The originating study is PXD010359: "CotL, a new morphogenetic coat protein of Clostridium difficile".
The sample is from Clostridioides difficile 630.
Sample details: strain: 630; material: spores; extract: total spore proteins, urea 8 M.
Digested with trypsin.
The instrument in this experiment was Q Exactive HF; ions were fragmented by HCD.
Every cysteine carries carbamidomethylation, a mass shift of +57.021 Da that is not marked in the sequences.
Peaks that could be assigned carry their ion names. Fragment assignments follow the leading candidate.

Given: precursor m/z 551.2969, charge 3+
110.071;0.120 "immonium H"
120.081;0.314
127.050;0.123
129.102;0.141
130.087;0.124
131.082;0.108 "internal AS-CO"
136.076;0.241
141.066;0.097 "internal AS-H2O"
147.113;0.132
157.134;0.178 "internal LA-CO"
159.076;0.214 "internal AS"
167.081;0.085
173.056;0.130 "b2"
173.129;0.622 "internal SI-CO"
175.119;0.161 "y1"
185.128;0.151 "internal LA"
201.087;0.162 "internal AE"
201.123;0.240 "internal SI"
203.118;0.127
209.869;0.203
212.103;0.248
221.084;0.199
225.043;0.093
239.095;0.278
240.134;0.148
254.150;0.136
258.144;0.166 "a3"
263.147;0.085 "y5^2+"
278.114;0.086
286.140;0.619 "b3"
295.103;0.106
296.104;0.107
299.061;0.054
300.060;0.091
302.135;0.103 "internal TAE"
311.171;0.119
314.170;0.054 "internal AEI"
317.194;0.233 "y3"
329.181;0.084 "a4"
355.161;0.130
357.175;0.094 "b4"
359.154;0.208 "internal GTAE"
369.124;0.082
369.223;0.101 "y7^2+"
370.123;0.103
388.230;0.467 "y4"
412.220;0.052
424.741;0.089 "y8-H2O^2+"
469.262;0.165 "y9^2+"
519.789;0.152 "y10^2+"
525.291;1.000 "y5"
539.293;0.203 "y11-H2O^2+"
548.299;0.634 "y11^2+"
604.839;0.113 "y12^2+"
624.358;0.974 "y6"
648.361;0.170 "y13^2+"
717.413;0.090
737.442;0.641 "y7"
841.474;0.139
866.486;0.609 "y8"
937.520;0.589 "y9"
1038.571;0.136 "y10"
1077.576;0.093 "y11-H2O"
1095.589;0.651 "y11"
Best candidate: GDLASIGTAEIVHAAAR (99%)
Modifications: none; Chemical formula: C70H118N22O24; Share of listed intensity explained: 74%; Backbone bonds with an ion: 14 of 16; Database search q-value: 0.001; Organism: Clostridioides difficile; Measured neutral mass: 1650.869 Da; Stretches of unproven order: G1-D2